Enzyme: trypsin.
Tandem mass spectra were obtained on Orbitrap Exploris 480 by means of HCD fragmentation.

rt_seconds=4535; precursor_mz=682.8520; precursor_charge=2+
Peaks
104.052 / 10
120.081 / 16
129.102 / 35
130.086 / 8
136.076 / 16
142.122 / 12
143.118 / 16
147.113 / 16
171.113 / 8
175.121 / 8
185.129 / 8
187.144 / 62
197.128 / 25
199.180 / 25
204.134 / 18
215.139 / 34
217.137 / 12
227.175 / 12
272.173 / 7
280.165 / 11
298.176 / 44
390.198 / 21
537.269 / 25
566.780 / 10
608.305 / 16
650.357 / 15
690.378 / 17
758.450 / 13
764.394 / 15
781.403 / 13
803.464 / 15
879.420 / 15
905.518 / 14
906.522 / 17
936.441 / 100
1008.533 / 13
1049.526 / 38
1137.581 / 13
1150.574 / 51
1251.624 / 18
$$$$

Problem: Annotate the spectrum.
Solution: y1 at 147.11, y2 at 204.13, y4 at 390.20, y5 at 537.27, y6 at 650.36, y7 at 764.39, y8 at 879.42, y9 at 936.44, y10 at 1049.53, y11 at 1150.57, y12 at 1251.62, b2 at 215.14, y1-H2O at 129.10, y1-NH3 at 130.09, y11-H2O 2+ at 566.78, b2-H2O at 197.13, b3-H2O at 298.18, a2 at 187.14, internal LG-CO at 143.12, internal LG at 171.11, Imm-F at 120.08

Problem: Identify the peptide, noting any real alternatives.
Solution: ITTLGDNLFGEGK
Probability correct: 90%

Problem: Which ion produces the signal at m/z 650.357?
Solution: The ion y6 accounts for m/z 650.357: the last 6 residues (LFGEGK), charge 1+.

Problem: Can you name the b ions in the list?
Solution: b2.